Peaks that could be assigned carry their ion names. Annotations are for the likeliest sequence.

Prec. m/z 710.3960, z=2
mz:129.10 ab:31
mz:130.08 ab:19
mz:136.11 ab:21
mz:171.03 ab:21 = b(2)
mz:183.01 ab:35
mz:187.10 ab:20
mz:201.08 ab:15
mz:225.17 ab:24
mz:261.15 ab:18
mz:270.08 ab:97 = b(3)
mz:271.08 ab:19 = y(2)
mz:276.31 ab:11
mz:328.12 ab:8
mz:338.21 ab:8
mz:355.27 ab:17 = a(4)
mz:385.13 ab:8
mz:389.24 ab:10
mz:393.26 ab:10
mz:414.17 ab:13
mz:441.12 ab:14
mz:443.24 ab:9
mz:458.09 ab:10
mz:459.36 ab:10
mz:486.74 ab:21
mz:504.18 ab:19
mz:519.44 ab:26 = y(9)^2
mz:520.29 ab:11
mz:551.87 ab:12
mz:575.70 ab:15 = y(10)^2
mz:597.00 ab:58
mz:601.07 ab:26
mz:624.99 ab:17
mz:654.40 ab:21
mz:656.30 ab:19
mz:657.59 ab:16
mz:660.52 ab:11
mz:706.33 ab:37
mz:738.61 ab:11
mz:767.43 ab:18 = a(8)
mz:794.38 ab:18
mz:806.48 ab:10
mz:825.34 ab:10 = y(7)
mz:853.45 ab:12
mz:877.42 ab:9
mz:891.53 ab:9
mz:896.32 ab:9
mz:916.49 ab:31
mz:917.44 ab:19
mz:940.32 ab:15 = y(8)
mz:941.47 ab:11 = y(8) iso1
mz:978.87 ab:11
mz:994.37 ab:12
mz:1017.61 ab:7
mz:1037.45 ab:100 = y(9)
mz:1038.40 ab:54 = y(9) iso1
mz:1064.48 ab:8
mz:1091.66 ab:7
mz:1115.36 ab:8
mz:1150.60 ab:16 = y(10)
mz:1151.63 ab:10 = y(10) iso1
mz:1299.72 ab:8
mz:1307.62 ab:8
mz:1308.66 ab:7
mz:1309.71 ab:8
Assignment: IGVLPDSLQLLHD (confident)
PTMs: none; Matched intensity: 36%; Cleavages seen: 6 of 12; Species: Mus musculus; Precursor neutral mass: 1418.777 Da; Order not shown by the fragments: I1-G2, S7-L11, H12-D13

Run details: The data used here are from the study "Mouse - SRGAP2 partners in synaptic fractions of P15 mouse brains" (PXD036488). Sample: Mus musculus. Sample conditions: strain: Swiss; material: brain synaptic membrane fraction; time: postnatal day 15; extract: co-immunoprecipitation, on-bead tryptic digest. Protease for the digest: trypsin. Acquisition details: instrument Orbitrap Fusion, fragmentation HCD. Fragment masses are of low resolution, good to about 0.5 m/z.